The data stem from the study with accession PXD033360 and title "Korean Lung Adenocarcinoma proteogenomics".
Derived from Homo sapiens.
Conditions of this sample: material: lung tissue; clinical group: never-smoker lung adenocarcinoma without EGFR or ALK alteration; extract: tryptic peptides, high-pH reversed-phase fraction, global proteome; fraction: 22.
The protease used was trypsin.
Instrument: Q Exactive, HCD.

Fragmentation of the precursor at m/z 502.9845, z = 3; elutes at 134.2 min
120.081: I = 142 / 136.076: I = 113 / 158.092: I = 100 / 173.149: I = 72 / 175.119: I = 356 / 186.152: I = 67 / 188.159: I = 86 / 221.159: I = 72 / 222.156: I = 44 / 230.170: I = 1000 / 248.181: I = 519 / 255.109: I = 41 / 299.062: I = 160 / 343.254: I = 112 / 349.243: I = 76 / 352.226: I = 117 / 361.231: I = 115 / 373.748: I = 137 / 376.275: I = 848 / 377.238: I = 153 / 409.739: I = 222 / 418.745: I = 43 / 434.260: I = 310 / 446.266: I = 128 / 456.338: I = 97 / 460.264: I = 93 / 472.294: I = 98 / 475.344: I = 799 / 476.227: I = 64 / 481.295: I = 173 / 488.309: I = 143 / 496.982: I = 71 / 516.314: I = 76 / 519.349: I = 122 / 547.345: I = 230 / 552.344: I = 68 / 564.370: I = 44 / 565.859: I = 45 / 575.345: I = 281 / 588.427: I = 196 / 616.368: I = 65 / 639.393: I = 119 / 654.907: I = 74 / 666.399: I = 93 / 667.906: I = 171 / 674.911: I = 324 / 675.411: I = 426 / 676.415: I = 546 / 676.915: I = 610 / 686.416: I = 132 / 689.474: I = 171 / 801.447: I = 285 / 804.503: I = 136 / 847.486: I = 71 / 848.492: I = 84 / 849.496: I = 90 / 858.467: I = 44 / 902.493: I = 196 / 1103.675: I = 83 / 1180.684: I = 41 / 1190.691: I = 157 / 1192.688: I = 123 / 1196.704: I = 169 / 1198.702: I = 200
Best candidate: (+229.16)-FGLRDTIVK(+229.16) 99%
Modified residues: a TMT 6/10/11-plex tag on the N-terminus and a TMT 6/10/11-plex tag on K9 | Intensity explained: 45% | Backbone bonds with an ion: 8 of 8 | Taxon: Homo sapiens | Order not fixed by the main ion series: none
Fragment assignments:
376.275: y1
475.344: y2
588.427: y3
689.474: y4
804.503: y5
565.859: y8²⁺
377.238: b1
434.260: b2
547.345: b3
352.226: b4²⁺
409.739: b5²⁺
460.264: b6²⁺
472.294: y6-NH3²⁺
686.416: b4-NH3
801.447: b5-NH3
902.493: b6-NH3
349.243: a1
519.349: a3
496.982: p-H2O³⁺
120.081: immonium F
230.170: intact tag